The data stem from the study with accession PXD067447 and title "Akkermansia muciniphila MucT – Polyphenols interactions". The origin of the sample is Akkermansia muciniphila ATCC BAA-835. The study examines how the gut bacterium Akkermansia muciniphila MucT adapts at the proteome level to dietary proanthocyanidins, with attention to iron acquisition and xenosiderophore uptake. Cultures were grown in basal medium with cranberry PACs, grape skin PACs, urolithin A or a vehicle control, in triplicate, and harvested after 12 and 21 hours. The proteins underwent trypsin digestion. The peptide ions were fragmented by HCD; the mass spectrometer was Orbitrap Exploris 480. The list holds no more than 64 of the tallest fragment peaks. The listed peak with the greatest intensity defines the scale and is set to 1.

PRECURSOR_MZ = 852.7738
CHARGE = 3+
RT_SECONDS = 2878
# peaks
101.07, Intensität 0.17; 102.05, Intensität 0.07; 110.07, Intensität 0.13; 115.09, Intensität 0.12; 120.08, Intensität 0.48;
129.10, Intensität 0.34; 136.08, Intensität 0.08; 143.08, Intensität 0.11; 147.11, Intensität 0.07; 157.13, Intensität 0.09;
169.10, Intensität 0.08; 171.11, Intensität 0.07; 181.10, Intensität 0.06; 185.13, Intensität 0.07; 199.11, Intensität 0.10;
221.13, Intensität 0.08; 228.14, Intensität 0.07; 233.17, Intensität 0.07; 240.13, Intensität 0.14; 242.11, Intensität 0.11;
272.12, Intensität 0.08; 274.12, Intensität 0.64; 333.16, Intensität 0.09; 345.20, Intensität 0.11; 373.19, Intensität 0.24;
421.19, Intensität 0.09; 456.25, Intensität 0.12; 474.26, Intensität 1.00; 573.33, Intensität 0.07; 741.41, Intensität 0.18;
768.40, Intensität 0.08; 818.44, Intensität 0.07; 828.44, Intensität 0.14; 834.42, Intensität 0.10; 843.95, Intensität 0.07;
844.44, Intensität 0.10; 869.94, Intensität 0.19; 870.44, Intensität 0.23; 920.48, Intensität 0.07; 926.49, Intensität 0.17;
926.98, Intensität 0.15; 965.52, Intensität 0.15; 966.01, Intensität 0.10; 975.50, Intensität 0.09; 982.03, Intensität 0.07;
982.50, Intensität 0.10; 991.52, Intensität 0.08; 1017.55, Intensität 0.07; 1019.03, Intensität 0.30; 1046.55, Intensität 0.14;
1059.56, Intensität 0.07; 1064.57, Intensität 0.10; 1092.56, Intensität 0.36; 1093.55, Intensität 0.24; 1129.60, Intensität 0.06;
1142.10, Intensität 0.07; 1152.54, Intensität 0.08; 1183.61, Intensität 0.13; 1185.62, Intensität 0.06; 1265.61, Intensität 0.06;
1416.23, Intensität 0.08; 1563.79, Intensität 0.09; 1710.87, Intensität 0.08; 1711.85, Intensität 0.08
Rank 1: ACVVFGQIADQLQHAFSPAVPTEK
Assignment confidence: very high, 98%
Alternative assignments: none in contention
Modifications: none
Molecular formula: C115H178N30O34S
Precursor error: +6.0 ppm
Intensity explained: 70%
Source protein: UDP-N-acetylmuramoylalanine--D-glutamate ligase (murD, B2UPV8)
Protein positions: 359-382
Taxon: Akkermansia muciniphila
What each peak is: 474.26 y4, 274.12 b3, 120.08 immonium F, 1092.56 y20 2+, 129.10 y1-H2O, 1019.03 y19 2+, 373.19 b4, 870.44 y16 2+ iso1, 869.94 y16 2+, 741.41 y7, 101.07 immonium Q, 926.49 y17 2+, 828.44 y8, 1046.55 y10, 1183.61 y11, 110.07 immonium H, 456.25 y4-H2O, 345.20 a4, 199.11 int PT, 834.42 y15 2+, 1563.79 b15-H2O, 157.13 int IA-CO, 333.16 int FGQ, 975.50 y9, 169.10 int PA, 1711.85 b16-NH3, 1710.87 b16-H2O, 768.40 y14-NH3 2+, 102.05 immonium E, 147.11 y1, 185.13 int IA, 1142.10 y21 2+, 171.11 int AV, 573.33 y5, 181.10 int PT-H2O